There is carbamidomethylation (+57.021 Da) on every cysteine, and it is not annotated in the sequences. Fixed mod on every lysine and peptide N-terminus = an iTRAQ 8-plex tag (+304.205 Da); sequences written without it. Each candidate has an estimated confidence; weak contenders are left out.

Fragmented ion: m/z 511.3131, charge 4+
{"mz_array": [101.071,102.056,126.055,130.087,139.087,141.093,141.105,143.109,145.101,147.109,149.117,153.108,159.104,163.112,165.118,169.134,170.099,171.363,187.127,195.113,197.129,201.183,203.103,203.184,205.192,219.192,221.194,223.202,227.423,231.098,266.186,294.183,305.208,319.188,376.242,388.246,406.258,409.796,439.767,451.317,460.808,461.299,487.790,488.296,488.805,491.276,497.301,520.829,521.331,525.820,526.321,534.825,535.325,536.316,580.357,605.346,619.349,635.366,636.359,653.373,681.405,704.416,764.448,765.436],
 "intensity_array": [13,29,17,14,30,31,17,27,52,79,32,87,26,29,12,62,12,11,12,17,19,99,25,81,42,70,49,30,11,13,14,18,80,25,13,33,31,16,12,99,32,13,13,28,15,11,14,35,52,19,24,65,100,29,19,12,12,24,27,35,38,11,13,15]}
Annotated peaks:
imm(E): 102.056
b1: 406.258
y1: 451.317
y6^2: 487.790
b4-H2O^2: 525.820
b4-NH3^2: 526.321
b4^2: 534.825
y2: 580.357
y3: 681.405
ID: TETKPPVTEK
Confidence: 99%
Formula: C70[13C]21H156N21[15N]3O27
Theoretical neutral mass: 2041.2187 Da
Mass error: +2.2 ppm
Explained intensity: 16%
Cleavages seen: 5 of 9
Source protein: Microtubule associated protein 1B (MAP1B, A0A452EI94)
Protein positions: 594-603
Organism: Capra hircus
Measured neutral mass: 2041.223 Da

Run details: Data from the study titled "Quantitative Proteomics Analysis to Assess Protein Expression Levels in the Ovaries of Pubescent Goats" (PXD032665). The analysed material came from Capra hircus. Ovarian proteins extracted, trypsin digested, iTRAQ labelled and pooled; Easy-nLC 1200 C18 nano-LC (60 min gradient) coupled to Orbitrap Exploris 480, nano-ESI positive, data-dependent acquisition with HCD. Sample conditions: strain: Anhui white goat; material: ovary; itraq mix: prepubertal and pubertal ovaries. Protease for the digest: trypsin.